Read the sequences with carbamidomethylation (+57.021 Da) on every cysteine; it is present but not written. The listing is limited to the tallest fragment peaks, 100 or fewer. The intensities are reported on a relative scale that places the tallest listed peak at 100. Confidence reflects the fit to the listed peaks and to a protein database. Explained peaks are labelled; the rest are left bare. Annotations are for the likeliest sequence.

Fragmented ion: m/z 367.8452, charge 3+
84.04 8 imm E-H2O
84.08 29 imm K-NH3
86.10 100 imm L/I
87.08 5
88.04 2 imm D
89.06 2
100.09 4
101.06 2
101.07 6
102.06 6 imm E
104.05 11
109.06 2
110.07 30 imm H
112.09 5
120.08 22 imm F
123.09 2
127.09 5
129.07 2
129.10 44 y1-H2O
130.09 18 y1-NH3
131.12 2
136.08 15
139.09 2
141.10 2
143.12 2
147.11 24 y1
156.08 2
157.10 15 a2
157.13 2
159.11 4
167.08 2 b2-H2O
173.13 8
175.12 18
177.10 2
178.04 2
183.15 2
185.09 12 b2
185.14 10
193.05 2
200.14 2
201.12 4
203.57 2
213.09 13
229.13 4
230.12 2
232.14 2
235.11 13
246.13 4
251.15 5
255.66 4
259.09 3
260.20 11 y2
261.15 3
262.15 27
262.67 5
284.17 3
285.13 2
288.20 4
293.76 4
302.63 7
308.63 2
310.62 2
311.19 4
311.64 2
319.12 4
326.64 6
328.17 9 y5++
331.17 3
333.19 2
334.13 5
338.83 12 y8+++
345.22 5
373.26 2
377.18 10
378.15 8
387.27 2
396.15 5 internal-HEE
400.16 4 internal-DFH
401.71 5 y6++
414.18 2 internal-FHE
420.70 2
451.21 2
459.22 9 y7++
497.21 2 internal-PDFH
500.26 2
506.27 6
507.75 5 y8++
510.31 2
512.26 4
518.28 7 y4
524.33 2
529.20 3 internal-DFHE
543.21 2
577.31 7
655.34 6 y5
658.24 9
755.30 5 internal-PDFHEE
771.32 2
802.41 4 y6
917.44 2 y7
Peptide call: SPDFHEEIK 0.99
Modified residues: none | Monoisotopic mass: 1100.5138 Da | Mass error: -0.1 ppm | Matched intensity: 55% | Bonds covered: 7 of 8 | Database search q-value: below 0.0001 | Species: Mus musculus | Measured neutral mass: 1100.514 Da

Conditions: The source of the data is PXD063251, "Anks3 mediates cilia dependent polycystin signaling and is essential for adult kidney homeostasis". The material is from Mus musculus. Conditions of this sample: strain: Pkd1 flox/flox; Pax8rtTA; TetOCre; material: primary kidney cell culture; extract: anti-Anks3 immunoprecipitate, 75 kDa gel band. The digest was prepared with trypsin. Instrument = Q Exactive Plus.